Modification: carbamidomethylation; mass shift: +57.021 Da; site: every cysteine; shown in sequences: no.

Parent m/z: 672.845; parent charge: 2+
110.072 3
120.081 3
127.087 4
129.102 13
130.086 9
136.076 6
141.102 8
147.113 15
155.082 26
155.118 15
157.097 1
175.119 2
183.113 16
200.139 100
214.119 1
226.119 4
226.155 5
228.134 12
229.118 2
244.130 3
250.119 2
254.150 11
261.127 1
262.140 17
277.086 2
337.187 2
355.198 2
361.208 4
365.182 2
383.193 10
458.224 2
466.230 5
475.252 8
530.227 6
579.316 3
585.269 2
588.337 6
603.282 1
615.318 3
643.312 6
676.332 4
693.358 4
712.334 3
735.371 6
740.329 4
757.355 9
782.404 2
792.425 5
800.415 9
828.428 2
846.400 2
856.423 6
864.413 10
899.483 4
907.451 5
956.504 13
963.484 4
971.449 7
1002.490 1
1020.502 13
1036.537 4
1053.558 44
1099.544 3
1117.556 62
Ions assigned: {"a2": 200.14, "y10": 1117.56, "y10-CH4SO": 1053.56, "int(PG)": 155.08, "y2": 262.14, "y1": 147.11, "y9": 1020.50, "y1-H2O": 129.10, "y9-CH4SO": 956.50, "b2": 228.13, "int(PGV)": 254.15, "int(PGVE)": 383.19, "y7": 864.41, "b7": 757.36, "y1-NH3": 130.09, "y7-CH4SO": 800.42, "y4": 475.25, "y5": 588.34, "int(PGVEM[Oxidation]L)": 643.31, "y6": 735.37, "int(PGVEM[Oxidation])": 530.23, "y8": 963.48, "b7-NH3": 740.33, "y3": 361.21, "y8-CH4SO": 899.48, "int(PG-CO)": 127.09, "b7-CH4SO": 693.36, "y10-H2O": 1099.54, "y2-H2O": 244.13, "y7-H2O": 846.40, "int(EM[Oxidation])": 277.09, "b4-NH3": 365.18, "y4-NH3": 458.22, "int(VE)": 229.12, "int(GV)": 157.10, "int(NV)": 214.12, "int(M[Oxidation]L)": 261.13, "y9-H2O": 1002.49}
Proposed peptide: NIPGVEM[Oxidation]LNVDK (confident)
Mods: oxidation on M7; Formula: C57H97N15O20S; Monoisotopic mass: 1343.6755 Da; Bonds covered: 10 of 11; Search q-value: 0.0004; Taxon: Spodoptera frugiperda; Precursor neutral mass: 1343.675 Da; Order not fixed by the main ion series: N1-I2

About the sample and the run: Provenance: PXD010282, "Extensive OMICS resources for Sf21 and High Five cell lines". The study's record names Spodoptera frugiperda and Trichoplusia ni. Conditions of this sample: strain: Sf21; material: cells; extract: tryptic peptides, high pH reversed-phase prefractionated; method: MaxQuant Andromeda peak list, HCD FTMS. Digested with trypsin. Processing: isotope clusters collapsed and converted to charge 1; other peaks left as measured.